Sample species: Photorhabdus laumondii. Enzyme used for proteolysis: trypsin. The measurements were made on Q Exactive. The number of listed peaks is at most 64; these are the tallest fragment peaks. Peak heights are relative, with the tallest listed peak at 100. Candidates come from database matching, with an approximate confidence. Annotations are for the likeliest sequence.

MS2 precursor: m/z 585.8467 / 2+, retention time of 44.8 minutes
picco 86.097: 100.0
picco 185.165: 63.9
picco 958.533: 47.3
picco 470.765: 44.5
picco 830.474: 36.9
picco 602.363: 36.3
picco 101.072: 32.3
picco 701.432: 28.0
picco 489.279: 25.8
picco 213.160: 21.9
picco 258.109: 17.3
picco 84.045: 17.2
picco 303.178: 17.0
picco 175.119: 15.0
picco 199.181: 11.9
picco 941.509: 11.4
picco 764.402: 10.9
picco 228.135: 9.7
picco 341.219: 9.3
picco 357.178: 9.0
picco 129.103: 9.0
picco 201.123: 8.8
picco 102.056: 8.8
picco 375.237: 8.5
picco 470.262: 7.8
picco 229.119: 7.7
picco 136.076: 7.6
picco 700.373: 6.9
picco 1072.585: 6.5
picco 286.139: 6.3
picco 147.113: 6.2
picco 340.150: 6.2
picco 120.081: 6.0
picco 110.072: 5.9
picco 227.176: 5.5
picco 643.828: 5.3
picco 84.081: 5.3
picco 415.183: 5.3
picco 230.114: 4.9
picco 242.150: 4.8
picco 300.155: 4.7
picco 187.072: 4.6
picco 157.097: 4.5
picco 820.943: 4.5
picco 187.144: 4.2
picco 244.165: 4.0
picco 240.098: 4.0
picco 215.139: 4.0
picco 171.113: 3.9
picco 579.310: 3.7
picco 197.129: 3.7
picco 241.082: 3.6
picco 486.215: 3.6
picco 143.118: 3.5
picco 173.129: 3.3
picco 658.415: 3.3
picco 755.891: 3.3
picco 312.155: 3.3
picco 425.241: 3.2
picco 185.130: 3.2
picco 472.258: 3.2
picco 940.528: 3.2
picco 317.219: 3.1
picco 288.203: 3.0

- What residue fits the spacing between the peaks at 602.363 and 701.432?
  The peaks are 99.069 apart, matching valine (V) with residue mass 99.068.

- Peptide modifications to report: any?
  No modifications to list.

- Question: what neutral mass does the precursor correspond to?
  The neutral mass is 1169.679 Da, from (m/z − 1.00728) × 2.

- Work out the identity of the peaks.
  86.097: immonium L/I
185.165: a2
958.533: y8
470.765: y8-H2O²⁺
830.474: y7
602.363: y5
101.072: immonium Q
701.432: y6
489.279: y4
213.160: b2
258.109: internal QE
84.045: immonium E-H2O
175.119: y1
941.509: y8-NH3
228.135: internal VQ
341.219: b3
357.178: internal VQE
201.123: internal SL
102.056: immonium E
375.237: y3
470.262: b4
229.119: internal EV
230.114: internal QE-CO
240.098: internal QE-H2O
173.129: internal SL-CO
940.528: y8-H2O
288.203: y2

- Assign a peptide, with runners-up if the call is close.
  LVQEVINSLR
Estimated confidence: confident

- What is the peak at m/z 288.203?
  m/z: 288.203 | Ion: y2 | Description: the last 2 residues (LR), charge 1+

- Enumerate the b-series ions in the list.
  b2, b3 and b4.